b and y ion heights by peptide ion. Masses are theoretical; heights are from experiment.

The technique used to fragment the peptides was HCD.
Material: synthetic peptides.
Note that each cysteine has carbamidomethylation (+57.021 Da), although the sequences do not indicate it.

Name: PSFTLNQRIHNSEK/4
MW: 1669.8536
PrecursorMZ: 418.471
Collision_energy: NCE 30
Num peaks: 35
147.1128 41 y_1
185.0921 22 b_2
243.1293 1 y_6^3
276.1554 9 y_2
307.6483 3 y_5^2
332.1605 10 b_3
363.1874 20 y_3
364.1903 5 y_6^2
375.8635 2 y_9^3
398.8841 2 b_10^3
413.5582 4 y_10^3
433.2082 20 b_4
436.8984 4 b_11^3
442.2408 7 y_7^2
447.2408 5 y_11^3
465.9091 4 b_12^3
472.7511 11 b_8^2
477.2303 25 y_4
496.2635 6 y_12^3
506.2701 14 y_8^2
508.9233 2 b_13^3
525.2742 4 y_13^3
529.2931 5 b_9^2
563.2916 58 y_9^2
597.8226 11 b_10^2
614.2892 10 y_5
619.8336 50 y_10^2
660.3351 3 b_6
670.3575 100 y_11^2
727.3734 4 y_6
743.8917 5 y_12^2
883.4744 2 y_7
1011.5330 2 y_8
1057.5789 1 b_9
1125.5759 3 y_9

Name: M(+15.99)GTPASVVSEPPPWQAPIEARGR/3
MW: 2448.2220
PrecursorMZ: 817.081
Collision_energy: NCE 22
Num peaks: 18
205.0641 33 b_2
306.1118 31 b_3
399.7327 3 y_7^2
474.2017 4 b_5
561.2337 3 b_6
660.3021 5 b_7
689.3729 7 y_12^2
737.8993 42 y_13^2
759.3705 4 b_8
802.4206 7 y_14^2
845.9366 18 y_15^2
895.4708 29 y_16^2
945.0051 9 y_17^2
988.5211 21 y_18^2
1024.0397 2 y_19^2
1072.5660 100 y_20^2
1109.5516 2 b_21^2
1123.0898 4 y_21^2

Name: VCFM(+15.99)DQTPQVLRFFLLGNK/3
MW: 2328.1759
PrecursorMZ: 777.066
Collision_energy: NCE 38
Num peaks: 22
147.1128 41 y_1
260.1064 100 b_2
261.1557 42 y_2
318.1772 78 y_3
407.1747 19 b_3
431.2613 45 y_4
544.3453 17 y_5
554.3373 2 y_9^2
603.8715 2 y_10^2
691.4138 3 y_6
716.4272 77 y_12^2
766.9510 21 y_13^2
830.9803 10 y_14^2
838.4822 7 y_7
888.4938 21 y_15^2
994.5833 13 y_8
1107.6674 14 y_9
1206.7357 11 y_10
1334.7943 6 y_11
1431.8470 64 y_12
1532.8948 7 y_13
1660.9534 3 y_14

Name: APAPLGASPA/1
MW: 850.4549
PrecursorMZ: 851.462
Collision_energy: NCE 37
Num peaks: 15
169.0972 100 b_2
187.1077 86 y_2
240.1343 54 b_3
274.1397 33 y_3
337.1870 43 b_4
402.1983 3 y_5
450.2711 13 b_5
507.2926 39 b_6
515.2824 3 y_6
578.3297 15 b_7
612.3351 34 y_7
665.3617 9 b_8
683.3723 3 y_8
762.4145 2 b_9
780.4250 2 y_9